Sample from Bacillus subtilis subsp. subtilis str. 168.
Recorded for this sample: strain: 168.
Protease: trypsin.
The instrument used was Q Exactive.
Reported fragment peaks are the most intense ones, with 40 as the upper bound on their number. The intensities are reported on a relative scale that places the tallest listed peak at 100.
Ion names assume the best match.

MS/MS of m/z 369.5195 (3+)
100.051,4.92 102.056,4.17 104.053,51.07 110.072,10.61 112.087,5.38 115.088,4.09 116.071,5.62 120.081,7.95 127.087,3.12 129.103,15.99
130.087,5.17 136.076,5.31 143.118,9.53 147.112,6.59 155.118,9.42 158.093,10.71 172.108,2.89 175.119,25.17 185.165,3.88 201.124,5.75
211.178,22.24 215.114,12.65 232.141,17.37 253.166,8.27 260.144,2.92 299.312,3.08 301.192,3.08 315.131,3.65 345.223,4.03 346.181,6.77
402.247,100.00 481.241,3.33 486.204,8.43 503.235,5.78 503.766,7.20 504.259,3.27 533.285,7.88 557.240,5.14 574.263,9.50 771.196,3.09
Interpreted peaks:
ion	m/z
y4	402.25
imm(M)	104.05
y1	175.12
y2	232.14
y2-NH3	215.11
y1-NH3	158.09
b5	574.26
b4-NH3	486.20
y5	533.29
b4	503.24
imm(R-NH3)	112.09
b5-NH3	557.24
imm(E)	102.06
y3	345.22
int ENA	315.13
b2	260.14
Candidate sequences:
1) KMENAMGLGR [very strong]
Modified residues: none
Molecular formula: C44H79N15O14S2
Calculated mass: 1105.5372 Da
Intensity explained: 63%
Bond coverage: 7 of 9
From protein: Tryptophan--tRNA ligase (trpS, P21656)
Neutral mass: 1105.537 Da